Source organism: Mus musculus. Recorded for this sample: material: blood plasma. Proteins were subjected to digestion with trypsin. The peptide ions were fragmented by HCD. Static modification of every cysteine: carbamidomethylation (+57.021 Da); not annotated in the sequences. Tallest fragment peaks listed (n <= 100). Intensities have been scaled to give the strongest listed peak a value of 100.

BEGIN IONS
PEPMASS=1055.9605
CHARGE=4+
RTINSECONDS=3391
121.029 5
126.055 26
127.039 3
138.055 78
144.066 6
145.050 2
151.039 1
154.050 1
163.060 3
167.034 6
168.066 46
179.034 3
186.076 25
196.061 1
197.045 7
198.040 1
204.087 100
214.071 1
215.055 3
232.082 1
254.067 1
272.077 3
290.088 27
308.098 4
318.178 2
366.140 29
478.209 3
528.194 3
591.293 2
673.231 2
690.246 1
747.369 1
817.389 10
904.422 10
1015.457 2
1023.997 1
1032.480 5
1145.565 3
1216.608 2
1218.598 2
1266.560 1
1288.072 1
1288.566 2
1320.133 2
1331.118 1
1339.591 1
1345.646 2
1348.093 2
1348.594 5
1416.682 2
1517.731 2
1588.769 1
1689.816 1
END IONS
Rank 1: SLGEVNFTATAEALQSPELCGNK plus an N-glycan near 1785 Da; its composition is open [probable]
Measured neutral mass: 4219.813 Da
What each peak is: 138.06: oxonium HexNAc fragment, 144.07: oxonium HexNAc fragment, 168.07: oxonium HexNAc-2H2O, 186.08: oxonium HexNAc-H2O, 204.09: oxonium HexNAc, 318.18: y3, 366.14: oxonium HexHexNAc, 478.21: y4, 528.19: oxonium Hex2HexNAc, 591.29: y5, 747.37: b7, 817.39: y7, 904.42: y8, 1015.46: y9-NH3, 1032.48: y9, 1145.57: y10, 1216.61: y11, 1218.60: Y0++, 1320.13: Y1++, 1345.65: y12, 1416.68: y13, 1517.73: y14, 1588.77: y15, 1689.82: y16